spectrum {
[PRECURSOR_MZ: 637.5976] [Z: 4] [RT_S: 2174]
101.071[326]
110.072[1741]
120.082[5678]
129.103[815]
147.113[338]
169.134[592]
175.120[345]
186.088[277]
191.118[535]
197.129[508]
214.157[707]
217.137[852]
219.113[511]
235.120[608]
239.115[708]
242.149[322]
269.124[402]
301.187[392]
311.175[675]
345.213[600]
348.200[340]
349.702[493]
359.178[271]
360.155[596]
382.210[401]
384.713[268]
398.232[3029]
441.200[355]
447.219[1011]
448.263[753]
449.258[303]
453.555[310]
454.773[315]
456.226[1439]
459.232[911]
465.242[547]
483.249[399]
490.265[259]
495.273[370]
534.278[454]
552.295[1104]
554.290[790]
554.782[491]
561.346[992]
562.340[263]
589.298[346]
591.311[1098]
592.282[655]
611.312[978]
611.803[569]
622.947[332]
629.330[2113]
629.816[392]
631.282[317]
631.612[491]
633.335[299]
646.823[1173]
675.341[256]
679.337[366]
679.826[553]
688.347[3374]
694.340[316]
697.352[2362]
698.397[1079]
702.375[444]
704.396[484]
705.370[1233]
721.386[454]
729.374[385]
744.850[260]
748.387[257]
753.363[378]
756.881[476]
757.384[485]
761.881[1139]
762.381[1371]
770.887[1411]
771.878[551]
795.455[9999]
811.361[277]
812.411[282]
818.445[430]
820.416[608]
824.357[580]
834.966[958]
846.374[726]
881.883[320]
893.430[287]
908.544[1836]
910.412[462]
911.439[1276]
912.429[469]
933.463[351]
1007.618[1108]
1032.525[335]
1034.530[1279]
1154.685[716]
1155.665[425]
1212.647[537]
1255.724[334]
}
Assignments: 101.071 [Imm-Q], 110.072 [Imm-H], 120.082 [Imm-F], 129.103 [y(1)-H2O], 147.113 [y(1)], 169.134 [internal-PV-CO], 186.088 [internal-NA], 197.129 [internal-PV], 235.120 [internal-PH], 239.115 [b(2)], 301.187 [y(3)], 311.175 [internal-PVN], 349.702 [y(6)^2+], 360.155 [internal-PFD], 382.210 [internal-PVNA], 398.232 [y(7)^2+], 447.219 [b(8)-H2O^2+], 448.263 [y(4)], 454.773 [y(8)^2+], 456.226 [b(8)^2+], 465.242 [b(13)^3+], 495.273 [internal-PHLF], 534.278 [b(5)-H2O], 552.295 [b(5)], 554.290 [b(10)^2+], 561.346 [y(5)], 611.312 [b(11)^2+], 633.335 [parent-NH3^4+], 646.823 [b(12)^2+], 688.347 [b(13)-H2O^2+], 697.352 [b(13)^2+], 698.397 [y(6)], 761.881 [b(14)-H2O^2+], 762.381 [b(14)-NH3^2+], 770.887 [b(14)^2+], 795.455 [y(7)], 820.416 [b(15)^2+], 893.430 [b(8)-H2O], 908.544 [y(8)], 911.439 [b(8)], 1007.618 [y(9)], 1154.685 [y(10)], 1255.724 [y(11)]
Best candidate: HTGKQPFDPVNATFVIPHLFGPK (0.99)
Mods: none | Chemical formula: C121H179N31O30 | Theoretical neutral mass: 2546.3434 Da | Error: +7.0 ppm | Intensity explained: 65% | From protein: Cytochrome C (C3Y92_05095, A0A4P6HHP7) | Stretches of unproven order: H1-T2, G3-Q5, P6-D8, P9-V10, G21-P22

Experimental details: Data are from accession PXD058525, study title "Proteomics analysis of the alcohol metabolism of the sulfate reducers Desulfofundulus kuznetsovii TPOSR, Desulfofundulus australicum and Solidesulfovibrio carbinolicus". Experimental condition: material: cells; genotype: wild type; treatment: electron donor: methanol; dose: 20 mM; medium: sulfate basal medium with cobalt and vitamin B12; time: mid-exponential phase. Protease for the digest: trypsin. The spectra come from Orbitrap Exploris 480, and fragmentation was by HCD.